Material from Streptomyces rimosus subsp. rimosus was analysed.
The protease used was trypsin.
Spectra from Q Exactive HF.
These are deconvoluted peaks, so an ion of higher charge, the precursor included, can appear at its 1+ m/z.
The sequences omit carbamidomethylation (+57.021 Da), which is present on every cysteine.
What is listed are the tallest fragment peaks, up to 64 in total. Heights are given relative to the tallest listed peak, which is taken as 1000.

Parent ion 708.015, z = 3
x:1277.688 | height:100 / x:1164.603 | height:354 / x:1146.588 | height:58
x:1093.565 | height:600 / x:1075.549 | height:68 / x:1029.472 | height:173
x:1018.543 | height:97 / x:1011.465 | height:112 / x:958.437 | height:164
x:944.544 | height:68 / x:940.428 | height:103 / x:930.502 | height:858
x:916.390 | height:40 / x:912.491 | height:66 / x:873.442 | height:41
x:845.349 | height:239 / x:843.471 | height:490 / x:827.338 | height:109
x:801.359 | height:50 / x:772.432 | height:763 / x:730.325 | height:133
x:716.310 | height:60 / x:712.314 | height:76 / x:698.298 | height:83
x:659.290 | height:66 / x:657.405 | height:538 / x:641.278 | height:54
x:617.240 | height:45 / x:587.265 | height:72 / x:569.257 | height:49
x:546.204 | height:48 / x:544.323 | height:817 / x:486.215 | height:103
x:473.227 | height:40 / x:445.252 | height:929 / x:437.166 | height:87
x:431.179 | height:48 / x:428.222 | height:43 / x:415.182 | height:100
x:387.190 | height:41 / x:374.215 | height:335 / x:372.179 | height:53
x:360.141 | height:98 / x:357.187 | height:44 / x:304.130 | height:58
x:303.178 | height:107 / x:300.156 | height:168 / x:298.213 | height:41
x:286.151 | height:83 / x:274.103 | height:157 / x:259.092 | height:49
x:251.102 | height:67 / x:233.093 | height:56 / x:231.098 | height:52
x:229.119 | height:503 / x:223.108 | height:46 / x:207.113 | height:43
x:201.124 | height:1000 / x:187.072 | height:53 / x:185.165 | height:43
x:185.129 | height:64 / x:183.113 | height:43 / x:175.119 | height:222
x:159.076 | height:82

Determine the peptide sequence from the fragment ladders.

The neutral mass calculated from the precursor m/z 708.015 and charge 3+ is 2121.023 Da.

y series (read from the C-terminus; start 19.018, water plus a proton):
y1 175.119: +156.101 = R
y2 303.178: +128.059 = Q
y3 374.215: +71.037 = A
y4 445.252: +71.037 = A
y5 544.323: +99.071 = V
y6 657.405: +113.082 = L/I
y7 772.432: +115.027 = D
y8 843.471: +71.039 = A
y9 930.502: +87.031 = S
y10 1093.565: +163.063 = Y
y11 1164.603: +71.038 = A
y12 1277.688: +113.085 = L/I
MH+ exceeds the last y ion by 844.34, corresponding to an unresolved gap

b ladder as read from the N-terminus, with a proton (1.007) as the base:
b2 229.119: +228.112 = possibly D + L/I, or E + V, or M + P
b3 300.156: +71.037 = A
b4 415.182: +115.026 = D
b5 486.215: +71.033 = A
b6 587.265: +101.050 = T
b7 716.310: +129.045 = E
b8 845.349: +129.039 = E
b9 958.437: +113.088 = L/I
b10 1029.472: +71.035 = A

Combined: (228.112 Da)ADATEELAYSADLVAAQR. These steps give only the mass of each gap. L stands for leucine or isoleucine, which have the same mass.

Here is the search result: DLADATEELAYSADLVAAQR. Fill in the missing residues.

228.112 Da is DL, whose residues add up to 228.111.
Peptide mass: 2121.023 Da (calculated).

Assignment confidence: 0.99
Peak annotations:
ion	m/z
y1	175.119
y2	303.178
y3	374.215
y4	445.252
y5	544.323
y6	657.405
y7	772.432
y8	843.471
y9	930.502
y10	1093.565
y11	1164.603
y12	1277.688
b2	229.119
b3	300.156
b4	415.182
b5	486.215
b6	587.265
b7	716.310
b8	845.349
b9	958.437
b10	1029.472
y2-NH3	286.151
y3-NH3	357.187
y4-NH3	428.222
y9-H2O	912.491
y10-H2O	1075.549
y11-H2O	1146.588
b6-H2O	569.257
b7-H2O	698.298
b8-H2O	827.338
b9-H2O	940.428
b10-H2O	1011.465
a2	201.124
a4	387.190
internal SA	159.076
internal LA	185.129
internal AD	187.072
internal YS-CO	223.108
internal TE	231.098
internal YS-H2O	233.093
internal YS	251.102
internal EE	259.092
internal SAD	274.103
internal TEE	360.141
internal EEL	372.179
internal ATEE	431.179
internal YSAD	437.166
internal TEEL	473.227